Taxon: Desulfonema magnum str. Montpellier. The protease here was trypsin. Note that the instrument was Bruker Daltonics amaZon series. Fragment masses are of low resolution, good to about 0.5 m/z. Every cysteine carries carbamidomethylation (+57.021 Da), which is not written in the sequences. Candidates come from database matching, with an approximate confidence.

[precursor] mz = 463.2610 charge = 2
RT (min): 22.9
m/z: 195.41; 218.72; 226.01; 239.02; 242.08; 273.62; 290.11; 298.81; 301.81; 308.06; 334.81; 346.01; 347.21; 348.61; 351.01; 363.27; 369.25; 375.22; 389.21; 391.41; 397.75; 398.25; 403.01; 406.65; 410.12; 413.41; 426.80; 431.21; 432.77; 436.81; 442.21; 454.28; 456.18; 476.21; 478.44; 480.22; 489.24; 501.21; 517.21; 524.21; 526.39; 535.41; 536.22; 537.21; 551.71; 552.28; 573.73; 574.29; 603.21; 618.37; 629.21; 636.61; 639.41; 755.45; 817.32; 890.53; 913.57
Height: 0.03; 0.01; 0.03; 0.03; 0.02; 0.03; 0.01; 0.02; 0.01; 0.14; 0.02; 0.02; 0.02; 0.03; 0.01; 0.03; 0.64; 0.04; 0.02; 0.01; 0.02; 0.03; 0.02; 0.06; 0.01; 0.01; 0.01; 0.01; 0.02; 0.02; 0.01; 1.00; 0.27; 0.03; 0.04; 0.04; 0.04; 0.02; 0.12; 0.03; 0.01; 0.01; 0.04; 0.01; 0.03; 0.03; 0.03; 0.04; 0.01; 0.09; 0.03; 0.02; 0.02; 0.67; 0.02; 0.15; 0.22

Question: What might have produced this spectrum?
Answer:
- LGHTAASIR: 0.98

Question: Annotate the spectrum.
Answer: y3 +SIR (375.22), y5 +AA (517.21), y6 +T (618.37), y7 +H (755.45), y8²⁺ +G (406.65), b3 +LGH (308.06), b5 +TA (480.22), y7-H2O²⁺ (369.25), y8-H2O²⁺ (397.75), p-H2O²⁺ (454.28)

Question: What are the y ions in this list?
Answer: y3, y5, y6, y7 and y8.

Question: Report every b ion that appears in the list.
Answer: b3 and b5.